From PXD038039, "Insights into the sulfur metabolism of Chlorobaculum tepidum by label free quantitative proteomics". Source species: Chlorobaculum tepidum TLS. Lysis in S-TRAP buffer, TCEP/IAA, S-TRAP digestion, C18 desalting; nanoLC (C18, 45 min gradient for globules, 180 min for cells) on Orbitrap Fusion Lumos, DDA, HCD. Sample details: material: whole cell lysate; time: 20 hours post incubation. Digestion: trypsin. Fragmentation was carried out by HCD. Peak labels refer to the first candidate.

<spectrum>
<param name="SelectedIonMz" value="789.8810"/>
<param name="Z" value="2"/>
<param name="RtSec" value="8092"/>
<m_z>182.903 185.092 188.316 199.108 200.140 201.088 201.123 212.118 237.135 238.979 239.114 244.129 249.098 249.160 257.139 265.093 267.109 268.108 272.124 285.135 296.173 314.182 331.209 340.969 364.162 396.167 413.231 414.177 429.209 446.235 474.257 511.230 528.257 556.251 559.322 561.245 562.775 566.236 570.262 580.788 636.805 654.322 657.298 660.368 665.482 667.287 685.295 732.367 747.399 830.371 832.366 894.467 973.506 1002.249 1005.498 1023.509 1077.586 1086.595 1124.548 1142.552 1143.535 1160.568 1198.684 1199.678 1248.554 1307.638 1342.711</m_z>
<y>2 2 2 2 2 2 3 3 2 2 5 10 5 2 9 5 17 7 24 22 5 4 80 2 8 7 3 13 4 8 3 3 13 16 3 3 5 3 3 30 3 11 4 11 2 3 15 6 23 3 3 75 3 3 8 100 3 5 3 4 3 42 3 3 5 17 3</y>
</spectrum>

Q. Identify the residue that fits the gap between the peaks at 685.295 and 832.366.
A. The separation is 147.071, consistent with phenylalanine (F) at residue mass 147.068.

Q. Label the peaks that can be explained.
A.
* 331.209 = y3 +GVR
* 446.235 = y4 +D
* 559.322 = y5 +I
* 660.368 = y6 +T
* 747.399 = y7 +S
* 894.467 = y8 +F
* 1023.509 = y9 +E
* 1160.568 = y10 +H
* 580.788 = y10(2+)
* 1307.638 = y11 +F
* 654.322 = y11(2+)
* 732.367 = y13(2+) +GV
* 272.124 = b3 +DGV
* 556.251 = b5 +FH
* 685.295 = b6 +E
* 832.366 = b7 +F
* 1248.554 = b11
* 314.182 = y3-17
* 429.209 = y4-17
* 1005.498 = y9-18
* 1142.552 = y10-18
* 1143.535 = y10-17
* 667.287 = b6-18
* 244.129 = a3
* 528.257 = a5
* 657.298 = a6
* 239.114 = int. HE-28
* 249.098 = int. HE-18
* 257.139 = int. FH-28
* 267.109 = int. HE
* 285.135 = int. FH
* 396.167 = int. FHE-18
* 414.177 = int. FHE
* 561.245 = int. FHEF

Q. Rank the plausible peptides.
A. DGVFHEFSTIDGVR - almost certain, 99%